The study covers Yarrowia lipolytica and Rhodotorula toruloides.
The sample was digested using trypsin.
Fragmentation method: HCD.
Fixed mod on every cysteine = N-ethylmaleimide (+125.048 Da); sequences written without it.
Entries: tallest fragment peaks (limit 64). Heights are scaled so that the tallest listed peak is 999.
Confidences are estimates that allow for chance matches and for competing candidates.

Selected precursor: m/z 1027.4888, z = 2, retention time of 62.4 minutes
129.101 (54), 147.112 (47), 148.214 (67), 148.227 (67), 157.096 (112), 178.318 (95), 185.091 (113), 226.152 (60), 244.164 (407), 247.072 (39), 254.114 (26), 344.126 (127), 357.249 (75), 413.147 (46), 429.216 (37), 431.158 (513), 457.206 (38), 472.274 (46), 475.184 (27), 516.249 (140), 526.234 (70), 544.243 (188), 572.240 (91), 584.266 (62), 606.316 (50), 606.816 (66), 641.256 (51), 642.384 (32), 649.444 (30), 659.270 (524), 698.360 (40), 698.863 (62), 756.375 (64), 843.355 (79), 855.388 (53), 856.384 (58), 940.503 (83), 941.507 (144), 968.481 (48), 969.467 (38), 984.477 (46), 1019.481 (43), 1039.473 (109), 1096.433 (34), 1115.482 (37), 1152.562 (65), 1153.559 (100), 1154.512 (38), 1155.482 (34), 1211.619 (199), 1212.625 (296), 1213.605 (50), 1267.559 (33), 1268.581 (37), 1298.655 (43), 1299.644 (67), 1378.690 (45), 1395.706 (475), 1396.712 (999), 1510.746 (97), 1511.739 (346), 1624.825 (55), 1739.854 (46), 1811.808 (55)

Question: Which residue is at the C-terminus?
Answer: That is lysine (K).

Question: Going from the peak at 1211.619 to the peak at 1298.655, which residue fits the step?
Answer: Here the gap is 87.036, a match for serine (S) with its residue mass of 87.032.

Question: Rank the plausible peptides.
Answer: SPMDIDPSPSSPNSGIDIPK - high

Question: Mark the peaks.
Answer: 659.270 -> b6+ | 431.158 -> b4+ | 1395.706 -> y14+ | 244.164 -> y2+ | 1212.625 -> y12+ M+1 | 1211.619 -> y12+ | 544.243 -> b5+ | 516.249 -> a5+ | 344.126 -> internal PMD | 185.091 -> b2+ | 157.096 -> a2+ | 1510.746 -> y15+ | 572.240 -> internal PMDID | 940.503 -> y9+ | 843.355 -> b8+ | 357.249 -> y3+ | 526.234 -> b5-H2O+ | 606.816 -> y12++ M+1 | 584.266 -> internal PNSGID | 698.863 -> y14++ M+1 | 226.152 -> y2-H2O+ | 129.101 -> y1-H2O+ | 641.256 -> b6-H2O+ | 606.316 -> y12++ | 147.112 -> y1+ | 472.274 -> y4+ | 413.147 -> b4-H2O+ | 1378.690 -> y14-NH3+ | 1298.655 -> y13+ | 698.360 -> y14++ | 247.072 -> internal MD | 642.384 -> y6+ | 475.184 -> internal MDID

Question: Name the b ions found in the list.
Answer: b2, b4, b5, b6 and b8.